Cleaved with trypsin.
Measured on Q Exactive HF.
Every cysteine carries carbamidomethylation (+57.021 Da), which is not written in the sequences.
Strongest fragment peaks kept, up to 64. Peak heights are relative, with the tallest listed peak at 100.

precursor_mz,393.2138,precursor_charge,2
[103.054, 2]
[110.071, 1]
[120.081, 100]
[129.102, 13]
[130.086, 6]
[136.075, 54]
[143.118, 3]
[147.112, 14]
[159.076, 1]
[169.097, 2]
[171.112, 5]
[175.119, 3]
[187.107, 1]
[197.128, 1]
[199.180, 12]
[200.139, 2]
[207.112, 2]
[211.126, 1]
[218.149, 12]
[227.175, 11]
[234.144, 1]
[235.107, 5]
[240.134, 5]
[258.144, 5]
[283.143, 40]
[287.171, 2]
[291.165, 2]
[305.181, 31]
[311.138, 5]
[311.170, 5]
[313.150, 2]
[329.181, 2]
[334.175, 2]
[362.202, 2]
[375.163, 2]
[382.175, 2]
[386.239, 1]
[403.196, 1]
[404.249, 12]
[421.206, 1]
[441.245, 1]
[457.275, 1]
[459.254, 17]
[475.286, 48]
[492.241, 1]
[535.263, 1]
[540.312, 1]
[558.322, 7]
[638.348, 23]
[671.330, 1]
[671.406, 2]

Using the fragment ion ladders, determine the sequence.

From precursor m/z 393.2138 and charge 2+, the neutral mass comes to 784.413 Da.

y ions in order from the C-terminus, measured from water plus a proton (19.018):
y1 147.112: +128.094 = K
y2 218.149: +71.037 = A
y3 305.181: +87.032 = S
y4 404.249: +99.068 = V
y5 475.286: +71.037 = A
y6 638.348: +163.062 = Y
Remaining mass between the last y ion and MH+: 147.07 = F

b series from the N-terminal end, starting value H+ (1.007):
b2 311.138: +310.131 = a gap that could be F + Y
b3 382.175: +71.037 = A

Matched to FYAVSAK, 784.412 Da calc.

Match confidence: 0.99
Fragment matches: 120.08 = imm(F), 129.10 = y1-H2O, 130.09 = y1-NH3, 136.08 = imm(Y), 143.12 = internal-AV-CO, 147.11 = y1, 159.08 = internal-SA, 169.10 = internal-VS-H2O, 171.11 = internal-AV, 187.11 = internal-VS, 200.14 = y2-H2O, 207.11 = internal-YA-CO, 218.15 = y2, 235.11 = internal-YA, 240.13 = internal-AVS-H2O, 258.14 = internal-AVS, 283.14 = a2, 287.17 = y3-H2O, 305.18 = y3, 311.14 = b2, 329.18 = internal-AVSA, 334.18 = internal-YAV, 382.18 = b3, 386.24 = y4-H2O, 404.25 = y4, 421.21 = internal-YAVS, 457.28 = y5-H2O, 475.29 = y5, 638.35 = y6